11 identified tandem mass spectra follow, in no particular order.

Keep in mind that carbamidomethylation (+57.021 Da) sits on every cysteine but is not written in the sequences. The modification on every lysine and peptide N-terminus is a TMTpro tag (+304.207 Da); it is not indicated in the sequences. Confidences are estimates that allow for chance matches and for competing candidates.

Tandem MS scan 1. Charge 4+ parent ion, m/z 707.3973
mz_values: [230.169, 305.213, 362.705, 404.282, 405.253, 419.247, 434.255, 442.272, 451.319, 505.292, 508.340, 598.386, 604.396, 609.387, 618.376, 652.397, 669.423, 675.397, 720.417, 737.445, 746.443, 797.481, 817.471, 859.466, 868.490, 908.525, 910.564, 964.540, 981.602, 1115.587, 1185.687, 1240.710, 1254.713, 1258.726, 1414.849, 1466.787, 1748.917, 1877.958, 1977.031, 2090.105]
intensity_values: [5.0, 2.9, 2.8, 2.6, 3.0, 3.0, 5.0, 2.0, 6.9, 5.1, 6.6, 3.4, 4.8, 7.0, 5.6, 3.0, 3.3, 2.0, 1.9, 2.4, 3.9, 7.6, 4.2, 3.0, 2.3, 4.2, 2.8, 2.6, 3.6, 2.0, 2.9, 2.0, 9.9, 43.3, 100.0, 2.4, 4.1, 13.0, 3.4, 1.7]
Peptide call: VLSPSAEVQGHGPGQEVLQTGK, high, 90%
Labelled peaks: 305.213 [whole tag]; 404.282 [b1]; 451.319 [y1]; 508.340 [y2]; 604.396 [b3]; 609.387 [y3]; 720.417 [y4-NH3]; 737.445 [y4]; 1466.787 [b12]; 1748.917 [b15]; 1877.958 [b16]; 1977.031 [b17]; 2090.105 [b18]

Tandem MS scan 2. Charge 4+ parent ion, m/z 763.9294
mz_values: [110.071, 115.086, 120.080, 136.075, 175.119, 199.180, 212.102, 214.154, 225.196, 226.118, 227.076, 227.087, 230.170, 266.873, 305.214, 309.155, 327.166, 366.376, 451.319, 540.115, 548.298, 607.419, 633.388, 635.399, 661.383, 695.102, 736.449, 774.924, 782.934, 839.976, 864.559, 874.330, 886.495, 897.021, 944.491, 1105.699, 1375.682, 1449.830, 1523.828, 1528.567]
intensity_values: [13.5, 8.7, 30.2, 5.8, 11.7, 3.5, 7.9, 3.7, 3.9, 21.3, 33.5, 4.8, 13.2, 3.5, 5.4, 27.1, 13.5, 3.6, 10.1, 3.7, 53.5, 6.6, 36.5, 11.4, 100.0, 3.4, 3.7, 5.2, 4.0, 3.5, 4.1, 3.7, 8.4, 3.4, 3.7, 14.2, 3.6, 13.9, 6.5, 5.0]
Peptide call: DAGLPQTFQILDTQDQLSAVKR, high, 90%
Labelled peaks: 120.080 [Imm-F]; 175.119 [y1]; 226.118 [int(PQ)]; 305.214 [whole tag]; 309.155 [int(PQT-H2O)]; 327.166 [int(PQT)]; 548.298 [b3]; 607.419 [y2]; 633.388 [a4]; 661.383 [b4]; 782.934 [y11++]; 864.559 [y5]; 886.495 [b6]; 1105.699 [y7]; 1449.830 [y10]

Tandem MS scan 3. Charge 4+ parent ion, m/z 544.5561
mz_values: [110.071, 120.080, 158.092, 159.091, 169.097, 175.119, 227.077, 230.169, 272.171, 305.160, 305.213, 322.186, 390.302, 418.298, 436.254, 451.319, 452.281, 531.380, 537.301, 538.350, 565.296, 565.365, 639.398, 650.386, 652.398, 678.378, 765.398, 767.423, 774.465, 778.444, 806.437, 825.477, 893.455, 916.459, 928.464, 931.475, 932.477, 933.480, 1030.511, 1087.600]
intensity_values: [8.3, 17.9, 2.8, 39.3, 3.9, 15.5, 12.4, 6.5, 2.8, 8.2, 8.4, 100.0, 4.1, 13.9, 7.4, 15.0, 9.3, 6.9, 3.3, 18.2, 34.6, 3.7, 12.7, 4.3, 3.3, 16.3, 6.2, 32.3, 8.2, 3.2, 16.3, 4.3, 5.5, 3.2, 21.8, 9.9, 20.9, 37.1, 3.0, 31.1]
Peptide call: LIPALFDAHQGGELHPR, high, 90%
Labelled peaks: 110.071 [Imm-H]; 120.080 [Imm-F]; 158.092 [y1-NH3]; 175.119 [y1]; 272.171 [y2]; 305.213 [whole tag]; 390.302 [a1]; 418.298 [b1]; 531.380 [b2]; 765.398 [y7]; 893.455 [y8]; 1030.511 [y9]

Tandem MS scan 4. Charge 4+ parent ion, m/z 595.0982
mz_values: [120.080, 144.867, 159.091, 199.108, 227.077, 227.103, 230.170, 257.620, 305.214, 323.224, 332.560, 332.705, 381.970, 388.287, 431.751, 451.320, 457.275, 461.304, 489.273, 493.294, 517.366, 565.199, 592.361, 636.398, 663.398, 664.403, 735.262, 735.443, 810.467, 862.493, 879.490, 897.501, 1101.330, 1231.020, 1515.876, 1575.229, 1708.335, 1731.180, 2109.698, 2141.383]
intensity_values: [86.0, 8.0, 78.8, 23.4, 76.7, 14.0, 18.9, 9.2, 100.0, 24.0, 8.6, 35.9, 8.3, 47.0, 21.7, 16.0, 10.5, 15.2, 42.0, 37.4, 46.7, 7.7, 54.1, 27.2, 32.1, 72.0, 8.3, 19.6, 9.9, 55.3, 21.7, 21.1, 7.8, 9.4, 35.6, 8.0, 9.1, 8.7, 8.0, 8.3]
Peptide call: STVAFSWKPEANK, very high, 99%
Labelled peaks: 120.080 [Imm-F]; 159.091 [Imm-W]; 199.108 [int(PE-CO)]; 227.103 [int(PE)]; 305.214 [whole tag]; 431.751 [y5++]; 451.320 [y1]; 493.294 [b2]; 592.361 [b3]; 636.398 [y3]; 663.398 [b4]; 810.467 [b5]; 862.493 [y5]; 879.490 [b6-H2O]; 897.501 [b6]; 1515.876 [b8]

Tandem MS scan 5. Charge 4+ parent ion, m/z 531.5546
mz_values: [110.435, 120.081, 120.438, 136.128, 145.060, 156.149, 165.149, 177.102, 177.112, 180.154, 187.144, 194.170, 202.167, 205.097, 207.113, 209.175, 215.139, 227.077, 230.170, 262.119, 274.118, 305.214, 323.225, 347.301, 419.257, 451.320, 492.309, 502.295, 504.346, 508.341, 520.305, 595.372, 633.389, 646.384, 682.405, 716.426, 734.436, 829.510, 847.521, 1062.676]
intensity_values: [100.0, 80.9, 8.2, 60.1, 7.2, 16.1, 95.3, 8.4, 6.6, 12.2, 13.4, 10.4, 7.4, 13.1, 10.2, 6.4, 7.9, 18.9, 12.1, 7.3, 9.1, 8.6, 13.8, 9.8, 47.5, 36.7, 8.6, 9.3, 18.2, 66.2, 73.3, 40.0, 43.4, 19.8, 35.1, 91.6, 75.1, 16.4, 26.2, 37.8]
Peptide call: GGTITLVGFGSFSSGK, very high, 99%
Labelled peaks: 120.081 [Imm-F]; 145.060 [int(GS)]; 177.102 [int(GF-CO)]; 187.144 [int(TI-CO)]; 205.097 [int(GF)]; 215.139 [int(TI)]; 262.119 [int(GFG)]; 305.214 [whole tag]; 419.257 [b2]; 451.320 [y1]; 492.309 [a3]; 502.295 [b3-H2O]; 508.341 [y2]; 520.305 [b3]; 595.372 [y3]; 633.389 [b4]; 682.405 [y4]; 716.426 [b5-H2O]; 734.436 [b5]; 829.510 [b6-H2O]; 847.521 [b6]

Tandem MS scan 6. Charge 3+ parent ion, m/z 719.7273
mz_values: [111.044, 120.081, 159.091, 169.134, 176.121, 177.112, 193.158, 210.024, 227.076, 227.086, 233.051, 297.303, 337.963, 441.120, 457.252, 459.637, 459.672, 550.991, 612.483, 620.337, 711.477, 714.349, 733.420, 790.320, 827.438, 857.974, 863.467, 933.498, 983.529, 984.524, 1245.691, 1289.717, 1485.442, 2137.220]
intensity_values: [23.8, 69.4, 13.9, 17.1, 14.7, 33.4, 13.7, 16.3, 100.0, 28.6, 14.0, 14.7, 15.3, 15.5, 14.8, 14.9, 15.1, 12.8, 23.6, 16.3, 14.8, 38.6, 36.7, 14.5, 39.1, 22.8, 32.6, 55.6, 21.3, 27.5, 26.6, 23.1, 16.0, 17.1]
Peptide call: EWLEALQGVIGAEGPQR, high, 90%
Labelled peaks: 159.091 [Imm-W]; 457.252 [y4]; 620.337 [b2]; 714.349 [y7]; 733.420 [b3]; 827.438 [y8]; 933.498 [b5]; 983.529 [y10]

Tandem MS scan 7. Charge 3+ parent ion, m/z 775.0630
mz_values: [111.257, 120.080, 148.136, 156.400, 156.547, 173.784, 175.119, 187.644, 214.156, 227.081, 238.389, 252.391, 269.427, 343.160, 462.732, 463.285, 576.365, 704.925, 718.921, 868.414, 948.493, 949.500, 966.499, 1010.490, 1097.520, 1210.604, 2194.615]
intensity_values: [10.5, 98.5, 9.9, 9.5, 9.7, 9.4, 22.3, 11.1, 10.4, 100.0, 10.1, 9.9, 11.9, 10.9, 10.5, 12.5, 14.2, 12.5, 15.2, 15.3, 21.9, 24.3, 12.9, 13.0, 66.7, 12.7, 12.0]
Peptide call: ASLSTDSFISAASFQETTR, high, 90%
Labelled peaks: 120.080 [Imm-F]; 175.119 [y1]; 463.285 [b2]; 576.365 [b3]; 868.414 [y7]; 948.493 [b7-H2O]; 949.500 [b7-H2O isotope]; 966.499 [b7]; 1010.490 [y9]; 1097.520 [y10]; 1210.604 [y11]

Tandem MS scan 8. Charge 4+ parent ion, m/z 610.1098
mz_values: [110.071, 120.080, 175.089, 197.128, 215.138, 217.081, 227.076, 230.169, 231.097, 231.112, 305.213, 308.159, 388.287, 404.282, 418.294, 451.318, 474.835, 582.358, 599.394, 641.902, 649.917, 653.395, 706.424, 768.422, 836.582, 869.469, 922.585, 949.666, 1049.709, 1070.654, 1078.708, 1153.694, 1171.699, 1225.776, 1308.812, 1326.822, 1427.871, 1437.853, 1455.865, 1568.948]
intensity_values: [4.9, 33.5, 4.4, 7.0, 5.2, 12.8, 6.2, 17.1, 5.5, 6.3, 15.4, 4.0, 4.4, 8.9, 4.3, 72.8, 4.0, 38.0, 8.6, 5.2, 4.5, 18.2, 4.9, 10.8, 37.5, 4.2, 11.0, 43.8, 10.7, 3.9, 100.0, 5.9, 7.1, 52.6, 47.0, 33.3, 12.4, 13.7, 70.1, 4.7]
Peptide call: VKLEFTELTDAMK, very high, 99%
Labelled peaks: 120.080 [Imm-F]; 197.128 [int(LT-H2O)]; 215.138 [int(LT)]; 217.081 [int(TD)]; 231.097 [int(TE)]; 305.213 [whole tag]; 404.282 [b1]; 451.318 [y1]; 582.358 [y2]; 653.395 [y3]; 768.422 [y4]; 836.582 [b2]; 869.469 [y5]; 949.666 [b3]; 1078.708 [b4]; 1225.776 [b5]; 1308.812 [b6-H2O]; 1326.822 [b6]; 1427.871 [a7]; 1437.853 [b7-H2O]; 1455.865 [b7]; 1568.948 [b8]

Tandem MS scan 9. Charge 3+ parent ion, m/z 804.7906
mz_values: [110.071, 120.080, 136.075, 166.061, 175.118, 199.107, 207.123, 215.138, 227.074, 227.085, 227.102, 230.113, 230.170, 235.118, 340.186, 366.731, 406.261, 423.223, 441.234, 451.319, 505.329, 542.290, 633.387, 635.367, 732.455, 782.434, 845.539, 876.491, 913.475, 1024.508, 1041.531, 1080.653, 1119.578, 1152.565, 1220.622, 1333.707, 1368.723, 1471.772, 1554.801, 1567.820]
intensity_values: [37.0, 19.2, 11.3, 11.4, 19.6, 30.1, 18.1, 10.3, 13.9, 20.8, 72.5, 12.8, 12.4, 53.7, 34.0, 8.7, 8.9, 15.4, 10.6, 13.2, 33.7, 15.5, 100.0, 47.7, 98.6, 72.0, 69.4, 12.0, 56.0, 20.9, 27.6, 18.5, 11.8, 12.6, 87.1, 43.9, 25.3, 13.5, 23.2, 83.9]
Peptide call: TVQVIPHITNEIQAFIER, very high, 99%
Labelled peaks: 110.071 [Imm-H]; 120.080 [Imm-F]; 175.118 [y1]; 207.123 [int(PH-CO)]; 215.138 [int(IT)]; 235.118 [int(PH)]; 406.261 [b1]; 505.329 [b2]; 633.387 [b3]; 732.455 [b4]; 845.539 [b5]; 876.491 [y7]; 1119.578 [y9]; 1220.622 [y10]; 1333.707 [y11]; 1567.820 [y13]

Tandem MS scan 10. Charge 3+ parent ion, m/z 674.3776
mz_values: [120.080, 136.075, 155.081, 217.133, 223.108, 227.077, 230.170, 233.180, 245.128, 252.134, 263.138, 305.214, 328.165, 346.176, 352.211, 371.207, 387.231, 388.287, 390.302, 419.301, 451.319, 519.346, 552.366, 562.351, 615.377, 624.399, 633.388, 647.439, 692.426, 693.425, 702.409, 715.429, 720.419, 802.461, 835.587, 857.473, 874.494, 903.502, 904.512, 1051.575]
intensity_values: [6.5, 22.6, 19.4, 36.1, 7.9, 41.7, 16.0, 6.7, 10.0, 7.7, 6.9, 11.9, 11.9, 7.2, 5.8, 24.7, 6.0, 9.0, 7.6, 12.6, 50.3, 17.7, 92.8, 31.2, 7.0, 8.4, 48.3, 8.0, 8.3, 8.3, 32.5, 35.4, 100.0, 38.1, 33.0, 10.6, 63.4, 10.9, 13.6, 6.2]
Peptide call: LTNSPGPFTSYTK, very high, 99%
Labelled peaks: 120.080 [Imm-F]; 136.075 [Imm-Y]; 155.081 [int(PG)]; 217.133 [int(PF-CO)]; 245.128 [int(PF)]; 252.134 [int(PGP)]; 305.214 [whole tag]; 328.165 [int(PFT-H2O)]; 346.176 [int(PFT)]; 390.302 [a1]; 451.319 [y1]; 519.346 [b2]; 552.366 [y2]; 615.377 [b3-H2O]; 633.388 [b3]; 692.426 [a4]; 702.409 [b4-H2O]; 715.429 [y3]; 720.419 [b4]; 802.461 [y4]; 857.473 [b6-NH3]; 874.494 [b6]; 903.502 [y5]

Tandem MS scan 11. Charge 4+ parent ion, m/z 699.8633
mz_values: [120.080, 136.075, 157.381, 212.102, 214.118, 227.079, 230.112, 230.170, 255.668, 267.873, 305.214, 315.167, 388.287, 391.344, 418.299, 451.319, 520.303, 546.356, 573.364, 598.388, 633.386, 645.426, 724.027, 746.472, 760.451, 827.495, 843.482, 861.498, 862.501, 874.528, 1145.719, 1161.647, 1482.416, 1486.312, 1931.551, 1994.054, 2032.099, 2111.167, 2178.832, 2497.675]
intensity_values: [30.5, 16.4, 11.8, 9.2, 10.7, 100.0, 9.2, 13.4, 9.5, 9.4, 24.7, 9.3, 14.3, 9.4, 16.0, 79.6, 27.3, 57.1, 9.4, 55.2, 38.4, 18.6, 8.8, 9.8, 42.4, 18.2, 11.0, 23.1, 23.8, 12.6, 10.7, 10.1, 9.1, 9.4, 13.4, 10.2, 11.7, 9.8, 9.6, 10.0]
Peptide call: LQVDTLDANCDSYGITQFK, high, 90%
Labelled peaks: 120.080 [Imm-F]; 136.075 [Imm-Y]; 212.102 [int(TQ-H2O)]; 230.112 [int(TQ)]; 305.214 [whole tag]; 418.299 [b1]; 451.319 [y1]; 546.356 [b2]; 598.388 [y2]; 645.426 [b3]; 760.451 [b4]; 827.495 [y4]; 843.482 [b5-H2O]; 861.498 [b5]; 862.501 [b5 isotope]

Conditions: Enzyme used for proteolysis: trypsin. The mass spectrometer was Orbitrap Exploris 480. Where isotope peaks gave a fragment's charge, it was converted to its singly charged m/z.